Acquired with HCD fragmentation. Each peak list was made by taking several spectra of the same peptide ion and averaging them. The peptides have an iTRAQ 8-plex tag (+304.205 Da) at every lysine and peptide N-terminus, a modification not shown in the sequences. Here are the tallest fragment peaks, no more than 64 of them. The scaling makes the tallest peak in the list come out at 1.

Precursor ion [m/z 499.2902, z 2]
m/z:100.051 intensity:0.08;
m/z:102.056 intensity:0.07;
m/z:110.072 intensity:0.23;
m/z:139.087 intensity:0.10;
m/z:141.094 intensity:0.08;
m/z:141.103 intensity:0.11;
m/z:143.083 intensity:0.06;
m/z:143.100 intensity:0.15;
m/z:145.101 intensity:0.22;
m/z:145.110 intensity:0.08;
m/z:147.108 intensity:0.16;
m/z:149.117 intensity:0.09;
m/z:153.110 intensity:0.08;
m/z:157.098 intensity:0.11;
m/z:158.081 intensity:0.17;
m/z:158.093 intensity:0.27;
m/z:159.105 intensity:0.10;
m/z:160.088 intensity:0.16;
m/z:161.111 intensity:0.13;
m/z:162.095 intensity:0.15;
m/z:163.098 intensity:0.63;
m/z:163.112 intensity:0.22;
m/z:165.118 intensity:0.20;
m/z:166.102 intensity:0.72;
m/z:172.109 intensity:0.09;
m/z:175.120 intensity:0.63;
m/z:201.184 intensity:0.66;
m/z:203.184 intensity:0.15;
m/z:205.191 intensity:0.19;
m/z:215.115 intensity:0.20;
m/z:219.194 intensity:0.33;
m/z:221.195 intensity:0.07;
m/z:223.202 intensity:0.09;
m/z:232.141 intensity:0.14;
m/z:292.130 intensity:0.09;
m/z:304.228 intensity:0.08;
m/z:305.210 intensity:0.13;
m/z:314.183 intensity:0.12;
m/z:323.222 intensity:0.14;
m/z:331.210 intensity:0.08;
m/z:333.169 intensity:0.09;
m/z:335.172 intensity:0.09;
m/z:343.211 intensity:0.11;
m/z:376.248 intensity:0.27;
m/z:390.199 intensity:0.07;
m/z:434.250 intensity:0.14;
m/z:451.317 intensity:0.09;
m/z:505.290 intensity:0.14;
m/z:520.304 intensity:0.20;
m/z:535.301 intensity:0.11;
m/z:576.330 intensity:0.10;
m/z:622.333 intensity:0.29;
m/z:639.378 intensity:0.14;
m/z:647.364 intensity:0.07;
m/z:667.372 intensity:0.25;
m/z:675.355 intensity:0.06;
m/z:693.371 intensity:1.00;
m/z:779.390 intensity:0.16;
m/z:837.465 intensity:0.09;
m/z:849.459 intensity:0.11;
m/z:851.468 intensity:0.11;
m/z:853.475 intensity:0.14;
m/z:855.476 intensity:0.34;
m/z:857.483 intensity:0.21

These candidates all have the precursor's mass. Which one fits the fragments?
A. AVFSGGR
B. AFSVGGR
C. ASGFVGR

ASGFVGR, option C.

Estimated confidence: 0.99
Assigned peaks: 175.120 (y1); 622.333 (y6); 158.093 (y1-NH3); 376.248 (b1); 667.372 (b4); 215.115 (y2-NH3); 520.304 (b3); 639.378 (a4); 232.141 (y2); 305.210 (whole tag); 314.183 (y3-NH3); 535.301 (y5); 292.130 (SGF internal); 331.210 (y3)